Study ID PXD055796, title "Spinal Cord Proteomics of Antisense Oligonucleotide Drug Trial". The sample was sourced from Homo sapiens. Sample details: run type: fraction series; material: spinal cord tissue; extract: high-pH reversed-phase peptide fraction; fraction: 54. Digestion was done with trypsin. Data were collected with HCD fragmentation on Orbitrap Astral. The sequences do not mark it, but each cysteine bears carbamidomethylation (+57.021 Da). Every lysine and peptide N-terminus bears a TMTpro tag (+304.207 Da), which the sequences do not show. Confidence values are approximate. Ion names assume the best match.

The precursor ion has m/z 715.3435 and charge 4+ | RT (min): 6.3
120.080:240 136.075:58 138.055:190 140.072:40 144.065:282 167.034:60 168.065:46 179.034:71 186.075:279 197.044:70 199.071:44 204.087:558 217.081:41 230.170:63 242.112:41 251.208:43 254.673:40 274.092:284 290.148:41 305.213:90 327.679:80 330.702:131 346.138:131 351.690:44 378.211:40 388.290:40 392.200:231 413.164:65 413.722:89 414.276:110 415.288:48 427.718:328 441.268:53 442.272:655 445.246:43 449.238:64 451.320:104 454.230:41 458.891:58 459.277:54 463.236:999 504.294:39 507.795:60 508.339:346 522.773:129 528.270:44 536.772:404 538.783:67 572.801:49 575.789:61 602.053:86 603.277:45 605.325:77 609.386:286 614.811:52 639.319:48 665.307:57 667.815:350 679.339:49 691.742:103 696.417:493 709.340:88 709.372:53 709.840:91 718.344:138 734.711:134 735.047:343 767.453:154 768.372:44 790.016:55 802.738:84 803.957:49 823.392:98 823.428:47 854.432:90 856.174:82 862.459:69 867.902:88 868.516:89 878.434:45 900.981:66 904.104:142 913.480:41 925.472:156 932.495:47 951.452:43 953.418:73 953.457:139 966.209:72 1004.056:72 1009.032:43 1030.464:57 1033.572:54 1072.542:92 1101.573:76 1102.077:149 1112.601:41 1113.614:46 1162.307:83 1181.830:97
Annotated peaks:
451.320	y(1) +K
508.339	y(2) +G
254.673	y(2)(2+)
609.386	y(3) +T
696.417	y(4) +S
767.453	y(5) +A
868.516	y(6) +T
442.272	b(1) +H
327.679	b(3)(2+) +PD
392.200	b(4)(2+) +E
854.432	b(5) +A
427.718	b(5)(2+)
925.472	b(6) +A
463.236	b(6)(2+)
1072.542	b(7) +F
536.772	b(7)(2+)
667.815	b(9)(2+) +FD
718.344	b(10)(2+) +T
1112.601	y(8)-H2O
823.392	y(13)-H2O(2+)
454.230	b(6)-H2O(2+)
709.340	b(10)-H2O(2+)
414.276	a(1)
138.055	ox HexNAc fragment
144.065	ox HexNAc fragment
168.065	ox HexNAc-2H2O
186.075	ox HexNAc-H2O
204.087	ox HexNAc
274.092	ox NeuAc-H2O
602.053	Y1(4+)
734.711	Y0(3+)
1101.573	Y0(2+)
953.457	parent(3+)
199.071	DT-H2O internal
217.081	DT internal
290.148	AAF internal
413.164	PDEA internal
120.080	immonium F
305.213	whole tag
709.840	b(10)-H2O(2+) isotope
735.047	Y0(3+) isotope
1102.077	Y0(2+) isotope
First choice: HPDEAAFFDTASTGK and O-linked sugar of composition HexNAc1Hex1NeuAc1 (+656.228 Da), position not fixed by the fragments
Reliability: 0.90